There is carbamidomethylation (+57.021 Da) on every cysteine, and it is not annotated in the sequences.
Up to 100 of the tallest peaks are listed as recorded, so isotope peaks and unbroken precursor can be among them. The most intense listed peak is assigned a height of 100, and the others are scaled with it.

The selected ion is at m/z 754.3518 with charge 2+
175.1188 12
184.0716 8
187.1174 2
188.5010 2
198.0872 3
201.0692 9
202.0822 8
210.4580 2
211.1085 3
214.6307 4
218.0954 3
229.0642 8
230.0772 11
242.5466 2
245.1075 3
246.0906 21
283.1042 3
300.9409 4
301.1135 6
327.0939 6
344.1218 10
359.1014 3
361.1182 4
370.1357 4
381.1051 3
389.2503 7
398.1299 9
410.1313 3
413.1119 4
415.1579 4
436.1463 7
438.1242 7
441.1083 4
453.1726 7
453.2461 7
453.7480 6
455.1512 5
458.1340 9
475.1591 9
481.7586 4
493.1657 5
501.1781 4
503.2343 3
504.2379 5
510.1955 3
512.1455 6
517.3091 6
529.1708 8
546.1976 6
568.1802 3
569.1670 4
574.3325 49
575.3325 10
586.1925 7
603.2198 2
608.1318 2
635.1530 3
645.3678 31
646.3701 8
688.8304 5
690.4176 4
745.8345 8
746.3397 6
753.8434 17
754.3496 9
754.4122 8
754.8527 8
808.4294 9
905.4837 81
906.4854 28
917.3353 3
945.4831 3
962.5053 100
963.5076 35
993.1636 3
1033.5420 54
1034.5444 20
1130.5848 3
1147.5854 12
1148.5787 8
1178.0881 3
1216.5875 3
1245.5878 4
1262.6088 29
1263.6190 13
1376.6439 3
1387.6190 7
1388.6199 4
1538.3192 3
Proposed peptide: MNDNAGPYAGQK[hydroxyisobutyryl]R (confidence 0.90)
Elemental formula: C62H98N20O22S
Mass error: +0.3 ppm
Matched intensity: 77%
Bonds covered: 12 of 12
Residues the ladder does not order: none
Matched peaks: y1 (175.1188); internal-ND-CO (202.0822); a2 (218.0954); b2-NH3 (229.0642); internal-ND (230.0772); b2 (246.0906); internal-DNA (301.1135); internal-NDN (344.1218); b3 (361.1182); y2 (389.2503); internal-NDNA (415.1579); y7²⁺ (453.2461); y7²⁺ M+1 (453.7480); b4-NH3 (458.1340); b4 (475.1591); y8²⁺ (481.7586); y3 (517.3091); b5-NH3 (529.1708); b5 (546.1976); y4 (574.3325); y4 M+1 (575.3325); b6-NH3 (586.1925); b6 (603.2198); y5 (645.3678); y5 M+1 (646.3701); y12²⁺ (688.8304); prec-NH3²⁺ (745.8345); prec-NH3²⁺ M+1 (746.3397); prec²⁺ (754.3496); prec²⁺ M+1 (754.8527); y6 (808.4294); y7 (905.4837); y7 M+1 (906.4854); y8-NH3 (945.4831); y8 (962.5053); y8 M+1 (963.5076); y9 (1033.5420); y9 M+1 (1034.5444); y10 (1147.5854); y10 M+1 (1148.5787); y11-NH3 (1245.5878); y11 (1262.6088); y11 M+1 (1263.6190); y12 (1376.6439)

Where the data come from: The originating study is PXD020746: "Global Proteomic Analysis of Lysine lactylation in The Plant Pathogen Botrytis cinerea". Conditions of this sample: organism: Botrytis cinerea; strain: B05.10; material: mycelium; genotype: wild type; medium: YEPD; extract: anti-lactyllysine enriched tryptic peptides. Proteins were digested with trypsin. Mass spectrometer: Q Exactive HF. Fragmentation method: HCD.